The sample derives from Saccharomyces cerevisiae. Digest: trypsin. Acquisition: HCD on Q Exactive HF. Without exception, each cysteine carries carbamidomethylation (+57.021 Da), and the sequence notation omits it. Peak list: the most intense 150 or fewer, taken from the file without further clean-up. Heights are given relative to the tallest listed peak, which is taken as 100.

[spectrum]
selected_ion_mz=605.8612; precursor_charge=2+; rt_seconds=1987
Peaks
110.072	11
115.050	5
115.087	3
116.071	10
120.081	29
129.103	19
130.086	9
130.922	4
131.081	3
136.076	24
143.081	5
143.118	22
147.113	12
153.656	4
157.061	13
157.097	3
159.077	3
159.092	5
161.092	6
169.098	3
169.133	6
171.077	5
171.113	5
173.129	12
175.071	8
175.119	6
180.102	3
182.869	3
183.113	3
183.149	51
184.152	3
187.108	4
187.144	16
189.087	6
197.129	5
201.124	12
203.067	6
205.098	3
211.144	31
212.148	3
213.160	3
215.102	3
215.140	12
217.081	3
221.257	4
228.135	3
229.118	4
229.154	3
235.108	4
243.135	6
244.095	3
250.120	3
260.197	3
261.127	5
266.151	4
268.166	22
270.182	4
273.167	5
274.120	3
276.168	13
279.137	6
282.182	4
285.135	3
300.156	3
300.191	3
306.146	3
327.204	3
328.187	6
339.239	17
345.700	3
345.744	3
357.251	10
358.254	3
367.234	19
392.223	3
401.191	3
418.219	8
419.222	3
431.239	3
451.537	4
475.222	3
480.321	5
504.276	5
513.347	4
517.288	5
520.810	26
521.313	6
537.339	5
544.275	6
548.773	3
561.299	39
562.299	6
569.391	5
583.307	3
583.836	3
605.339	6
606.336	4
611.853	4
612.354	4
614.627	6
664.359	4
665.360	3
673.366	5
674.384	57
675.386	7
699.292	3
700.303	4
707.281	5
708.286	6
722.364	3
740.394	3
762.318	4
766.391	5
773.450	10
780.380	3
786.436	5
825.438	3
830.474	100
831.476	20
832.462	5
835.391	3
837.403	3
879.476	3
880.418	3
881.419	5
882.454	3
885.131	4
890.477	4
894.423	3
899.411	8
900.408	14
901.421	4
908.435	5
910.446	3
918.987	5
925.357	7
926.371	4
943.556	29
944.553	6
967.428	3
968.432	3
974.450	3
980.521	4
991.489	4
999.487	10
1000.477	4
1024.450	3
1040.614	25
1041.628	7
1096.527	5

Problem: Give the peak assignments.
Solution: {"175.119": "y1", "276.168": "y2", "504.276": "y4", "561.299": "y5", "674.384": "y6", "773.450": "y7", "830.474": "y8", "943.556": "y9", "1040.614": "y10", "520.810": "y10(2+)", "171.113": "b2", "268.166": "b3", "537.339": "b6", "544.275": "y5-NH3", "143.118": "a2", "270.182": "internal LGV", "327.204": "internal GVIG", "367.234": "internal PLGV", "480.321": "internal PLGVI", "521.313": "y10(2+)+i", "562.299": "y5+i", "675.386": "y6+i", "831.476": "y8+i", "944.553": "y9+i"}

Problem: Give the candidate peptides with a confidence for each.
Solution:
#1 GIPLGVIGVETR (99%)

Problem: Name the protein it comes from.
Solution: Acetyl-CoA carboxylase (ACC1, Q00955), residues 1886 to 1897.

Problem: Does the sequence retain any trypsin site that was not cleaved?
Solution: None were missed.

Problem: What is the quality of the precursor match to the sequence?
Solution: The theoretical value, m/z 605.8613, yields a relative error of -0.2 ppm.

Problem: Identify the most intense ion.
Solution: The peak at m/z 830.474 belongs to y8, i.e. the last 8 residues (GVIGVETR), charge 1+.